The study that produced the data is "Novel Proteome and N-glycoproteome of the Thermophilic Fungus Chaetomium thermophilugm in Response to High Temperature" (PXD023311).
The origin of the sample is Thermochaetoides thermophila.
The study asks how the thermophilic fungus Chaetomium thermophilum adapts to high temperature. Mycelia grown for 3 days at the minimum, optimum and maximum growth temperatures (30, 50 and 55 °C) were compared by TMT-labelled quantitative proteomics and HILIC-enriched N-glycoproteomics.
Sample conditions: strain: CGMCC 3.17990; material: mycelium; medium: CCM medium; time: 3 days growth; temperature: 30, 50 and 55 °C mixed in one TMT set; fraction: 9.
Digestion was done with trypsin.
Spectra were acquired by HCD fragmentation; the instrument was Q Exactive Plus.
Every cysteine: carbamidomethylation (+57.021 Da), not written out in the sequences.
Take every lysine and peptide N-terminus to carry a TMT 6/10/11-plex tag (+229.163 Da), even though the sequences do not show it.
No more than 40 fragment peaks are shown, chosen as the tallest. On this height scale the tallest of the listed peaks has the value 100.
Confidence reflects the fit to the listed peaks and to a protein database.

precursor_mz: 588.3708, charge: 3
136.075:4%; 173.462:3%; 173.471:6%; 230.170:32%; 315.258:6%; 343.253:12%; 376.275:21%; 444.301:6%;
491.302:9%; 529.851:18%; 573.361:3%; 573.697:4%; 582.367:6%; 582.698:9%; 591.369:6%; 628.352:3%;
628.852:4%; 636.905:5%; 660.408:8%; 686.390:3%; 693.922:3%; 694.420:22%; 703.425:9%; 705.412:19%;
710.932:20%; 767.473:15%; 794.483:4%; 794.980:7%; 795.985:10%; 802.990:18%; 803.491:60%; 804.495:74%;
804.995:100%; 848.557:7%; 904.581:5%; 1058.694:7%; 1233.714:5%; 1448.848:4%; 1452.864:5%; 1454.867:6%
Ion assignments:
m/z 376.275: y1 +K
m/z 491.302: y2 +D
m/z 848.557: y3 +K
m/z 1058.694: y5 +PL
m/z 529.851: y5++
m/z 660.408: y7++ +FN
m/z 710.932: y8++ +T
m/z 343.253: b1 +L
m/z 444.301: b2 +T
m/z 591.369: b3 +F
m/z 705.412: b4 +N
m/z 636.905: b7++ +PLK
m/z 694.420: b8++ +D
m/z 573.361: b3-H2O
m/z 315.258: a1
m/z 582.367: p-H2O+++
m/z 582.698: p-NH3+++
m/z 230.170: intact tag
Top hit: LTFNPLKDK (99%)
Modified residues: only the fixed ones
Elemental formula: C74[13C]12H142N15[15N]3O20
Share of listed intensity explained: 38%
Bond coverage: 7 of 8
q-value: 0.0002
Source protein: Aconitate hydratase, mitochondrial (CTHT_0048840, G0SB45)
Location: 489-497
Precursor neutral mass: 1762.091 Da
Residues whose order the peaks leave open: P5-L6